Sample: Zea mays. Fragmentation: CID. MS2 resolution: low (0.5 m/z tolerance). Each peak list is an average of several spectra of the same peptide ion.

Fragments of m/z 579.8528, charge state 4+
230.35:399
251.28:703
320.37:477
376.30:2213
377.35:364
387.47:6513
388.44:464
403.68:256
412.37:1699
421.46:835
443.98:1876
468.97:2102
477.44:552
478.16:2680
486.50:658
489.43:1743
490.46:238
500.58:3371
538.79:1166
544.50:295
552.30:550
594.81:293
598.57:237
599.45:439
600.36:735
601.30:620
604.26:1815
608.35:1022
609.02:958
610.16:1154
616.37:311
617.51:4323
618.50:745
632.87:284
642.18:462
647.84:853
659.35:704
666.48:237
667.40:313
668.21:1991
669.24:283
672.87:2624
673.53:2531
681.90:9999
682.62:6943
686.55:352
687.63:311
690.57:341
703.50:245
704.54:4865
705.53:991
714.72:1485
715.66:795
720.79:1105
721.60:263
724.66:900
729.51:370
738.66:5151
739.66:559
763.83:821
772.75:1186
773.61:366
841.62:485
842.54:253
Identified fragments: y1 (376.30) | y1+i (377.35) | b3(2+) (387.47) | y5(2+) (421.46) | b4(2+) (443.98) | y2 (489.43) | y2+i (490.46) | b5(2+) (500.58) | y3 (617.51) | y3+i (618.50) | b8(2+) (681.90) | y4-H2O (686.55) | y4 (704.54) | y4+i (705.53) | b9(2+) (738.66) | y11(2+) (772.75) | y5 (841.62) | y5+i (842.54)
Putative peptide: [+229.1629]-K[+229.1629]ADLIFSEIHSQIK[+229.1629]
How sure: almost certain
Monoisotopic mass: 2315.3822 Da
Intensity explained: 51%
Order not fixed by the main ion series: K1-D3, F6-E8